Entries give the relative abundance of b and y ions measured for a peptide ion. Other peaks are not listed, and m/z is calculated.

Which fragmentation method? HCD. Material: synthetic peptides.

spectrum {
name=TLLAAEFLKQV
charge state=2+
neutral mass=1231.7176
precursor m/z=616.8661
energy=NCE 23
ProductMz  rel_int %  annotation
215.139  100  b2
1018.593  85  y9
905.509  70  y8
834.472  56  y7
328.223  49  b3
374.240  34  y3
859.492  33  b8
763.435  32  y6
246.145  32  y2
558.327  27  b10 2+
1115.646  27  b10
987.587  25  b9
746.408  24  b7
399.260  22  b4
634.392  21  y5
509.800  21  y9 2+
599.340  16  b6
470.297  14  b5
487.324  10  y4
118.086  9  y1
494.297  3  b9 2+
566.342  2  y10 2+
}

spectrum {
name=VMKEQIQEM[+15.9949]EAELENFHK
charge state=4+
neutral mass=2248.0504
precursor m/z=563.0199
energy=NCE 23
ProductMz  rel_int %  annotation
673.654  100  y16 3+
717.335  94  y17 3+
558.770  90  y9 2+
674.326  75  y5
632.287  35  y10 2+
696.809  35  y11 2+
760.838  31  y12 2+
787.410  20  y6
545.283  17  y4
616.312  16  b5
431.240  15  y3
394.208  13  y6 2+
916.452  12  y7
231.116  12  b2
365.202  10  b6 2+
359.211  6  b3
729.396  6  b6
429.231  5  b7 2+
494.248  5  y8 2+
507.561  5  y12 3+
147.113  4  y1
284.172  3  y2
}

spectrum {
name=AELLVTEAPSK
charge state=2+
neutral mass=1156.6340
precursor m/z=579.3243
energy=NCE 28
ProductMz  rel_int %  annotation
731.393  100  y7
314.171  80  b3
632.325  78  y6
201.087  64  b2
844.477  51  y8
331.198  29  y3
957.562  29  y9
427.255  27  b4
402.235  16  y4
531.277  13  y5
147.113  9  y1
479.284  9  y9 2+
526.324  8  b5
627.371  3  b6
234.145  2  y2
}

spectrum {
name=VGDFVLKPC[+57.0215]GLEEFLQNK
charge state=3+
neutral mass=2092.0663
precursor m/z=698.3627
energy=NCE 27
ProductMz  rel_int %  annotation
997.506  100  y17 2+
788.414  78  y13 2+
837.948  75  y14 2+
667.824  62  y11 2+
272.124  52  b3
731.872  46  y12 2+
968.995  33  y16 2+
1334.641  30  y11
147.113  29  y1
778.409  28  y6
911.482  26  y15 2+
419.193  26  b4
649.367  21  y5
518.261  20  b5
157.097  20  b2
325.187  18  y5 2+
}

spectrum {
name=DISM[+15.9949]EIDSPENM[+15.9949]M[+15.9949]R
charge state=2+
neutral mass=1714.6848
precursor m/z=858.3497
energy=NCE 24
ProductMz  rel_int %  annotation
809.328  100  y6
1011.387  99  y8
592.228  77  b5
896.360  66  y7
744.294  56  y12 2+
705.312  33  b6
1124.471  31  y9
907.371  21  b8
1253.514  20  y10
820.339  18  b7
583.233  17  y4
700.778  15  y11 2+
469.190  10  y3
463.186  10  b4
322.154  8  y2
229.118  8  b2
175.119  7  y1
316.150  6  b3
1487.581  4  y12
1400.549  3  y11
1133.467  2  b10
627.260  2  y10 2+
1394.545  1  b12
506.197  1  y8 2+
800.836  1  y13 2+
562.739  1  y9 2+
1541.580  1  b13
1247.510  1  b11
1004.424  1  b9
}

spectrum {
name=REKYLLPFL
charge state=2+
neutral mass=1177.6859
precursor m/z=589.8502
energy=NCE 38
ProductMz  rel_int %  annotation
803.477  100  b6
690.393  77  b5
279.170  59  y2
376.223  51  y3
577.309  19  b4
450.769  7  b7 2+
286.151  7  b2
345.700  6  b5 2+
132.102  5  y1
414.246  5  b3
1047.599  3  b8
489.307  3  y4
402.242  2  b6 2+
}

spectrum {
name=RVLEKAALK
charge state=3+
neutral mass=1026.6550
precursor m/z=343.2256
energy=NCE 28
ProductMz  rel_int %  annotation
498.303  100  b4
402.271  92  y4
369.261  85  b3
147.113  82  y1
260.197  46  y2
349.221  45  b6 2+
256.177  43  b2
626.398  32  b5
331.234  32  y3
384.740  25  b7 2+
441.282  23  b8 2+
768.473  19  b7
530.366  17  y5
697.436  9  b6
265.687  6  y5 2+
}

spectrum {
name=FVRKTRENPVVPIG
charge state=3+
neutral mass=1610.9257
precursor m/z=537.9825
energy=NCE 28
ProductMz  rel_int %  annotation
663.886  100  b11 2+
614.352  13  b10 2+
286.176  12  y3
768.954  1  b13 2+
564.817  1  b9 2+
516.291  1  b8 2+
189.123  1  y2
385.245  1  y4
712.412  1  b12 2+
459.269  1  b7 2+
}

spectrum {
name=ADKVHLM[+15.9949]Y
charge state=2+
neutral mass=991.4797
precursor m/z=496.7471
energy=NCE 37
ProductMz  rel_int %  annotation
551.294  100  b5
182.081  49  y1
329.117  45  y2
579.260  36  y4
414.235  31  b4
187.071  29  b2
664.378  27  b6
276.150  21  b5 2+
678.328  20  y5
332.692  20  b6 2+
442.201  17  y3
806.423  13  y6
315.166  11  b3
406.210  8  b7 2+
921.450  8  y7
461.229  6  y7 2+
403.715  4  y6 2+
811.413  4  b7
}

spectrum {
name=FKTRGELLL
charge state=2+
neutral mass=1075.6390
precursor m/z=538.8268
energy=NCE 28
ProductMz  rel_int %  annotation
473.279  100  b8 2+
832.468  46  b7
945.552  30  b8
416.737  26  b7 2+
801.483  25  y7
245.186  15  y2
132.102  14  y1
719.383  11  b6
276.171  4  b2
360.195  2  b6 2+
929.578  2  y8
465.293  2  y8 2+
533.319  2  b4
700.435  1  y6
377.218  1  b3
}

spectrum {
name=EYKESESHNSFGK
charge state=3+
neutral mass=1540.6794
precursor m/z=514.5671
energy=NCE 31
ProductMz  rel_int %  annotation
388.688  100  y7 2+
561.247  97  y10 2+
625.294  94  y11 2+
147.113  73  y1
204.134  53  y2
496.725  52  y9 2+
552.733  48  b9 2+
438.235  44  y4
421.208  36  b3
689.337  34  y6
345.172  24  y6 2+
}

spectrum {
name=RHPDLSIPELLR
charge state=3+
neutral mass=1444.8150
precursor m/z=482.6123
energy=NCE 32
ProductMz  rel_int %  annotation
627.382  100  y5
314.195  35  y5 2+
706.363  35  b6
530.330  16  y4
253.627  15  b4 2+
506.247  15  b4
401.287  14  y3
353.685  11  b6 2+
294.167  8  b2
819.447  7  b7
175.119  7  y1
310.169  7  b5 2+
619.331  7  b5
827.499  4  y7
740.466  3  y6
288.203  2  y2
940.583  1  y8
410.227  1  b7 2+
1055.609  1  y9
645.364  1  y11 2+
370.737  1  y6 2+
391.220  1  b3
147.587  1  b2 2+
523.275  1  b9 2+
636.359  1  b11 2+
196.114  1  b3 2+
1045.542  1  b9
}